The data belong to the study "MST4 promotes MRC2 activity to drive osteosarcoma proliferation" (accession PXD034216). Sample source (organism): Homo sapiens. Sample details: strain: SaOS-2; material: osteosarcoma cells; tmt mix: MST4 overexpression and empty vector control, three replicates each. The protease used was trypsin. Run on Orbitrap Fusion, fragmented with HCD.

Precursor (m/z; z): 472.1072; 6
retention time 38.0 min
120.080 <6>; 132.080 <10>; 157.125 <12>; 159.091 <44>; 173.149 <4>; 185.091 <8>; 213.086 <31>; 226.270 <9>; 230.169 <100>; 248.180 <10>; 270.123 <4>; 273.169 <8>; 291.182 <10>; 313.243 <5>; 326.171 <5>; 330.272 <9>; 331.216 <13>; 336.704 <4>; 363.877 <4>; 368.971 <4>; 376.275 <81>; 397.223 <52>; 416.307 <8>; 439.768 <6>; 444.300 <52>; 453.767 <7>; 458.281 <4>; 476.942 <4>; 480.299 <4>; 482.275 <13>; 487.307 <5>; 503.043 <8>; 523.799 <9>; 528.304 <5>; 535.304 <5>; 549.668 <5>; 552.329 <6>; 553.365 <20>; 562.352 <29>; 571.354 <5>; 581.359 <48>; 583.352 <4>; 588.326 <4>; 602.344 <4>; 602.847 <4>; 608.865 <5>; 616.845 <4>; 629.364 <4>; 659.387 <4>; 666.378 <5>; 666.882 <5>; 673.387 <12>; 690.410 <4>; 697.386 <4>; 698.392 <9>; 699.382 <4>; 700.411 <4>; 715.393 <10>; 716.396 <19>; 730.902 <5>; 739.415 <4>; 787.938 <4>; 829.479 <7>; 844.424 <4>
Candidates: {"(+229.16)-TLHPDLGTDK(+229.16)DK(+229.16)EQWK(+229.16)": "99%"}
PTMs: a TMT 6/10/11-plex tag on the N-terminus, a TMT 6/10/11-plex tag on K10, a TMT 6/10/11-plex tag on K12 and a TMT 6/10/11-plex tag on K16
Calculated monoisotopic mass: 2826.6051 Da
From protein: L-lactate dehydrogenase A chain (LDHA, P00338)
Position in protein: 213-228
Observed mass: 2826.600 Da
Ion assignments:
imm(W)	159.091
int PD-CO	185.091
int PD	213.086
intact tag	230.169
y2-NH3++	273.169
b3++	291.182
int PDL	326.171
b1+	331.216
y1+	376.275
b5++	397.223
a2+	416.307
b2+	444.300
b6++	453.767
b7++	482.275
int K(+229.16)E	487.307
a3+	553.365
y2+	562.352
b3+	581.359
y3-NH3+	673.387
y3+	690.410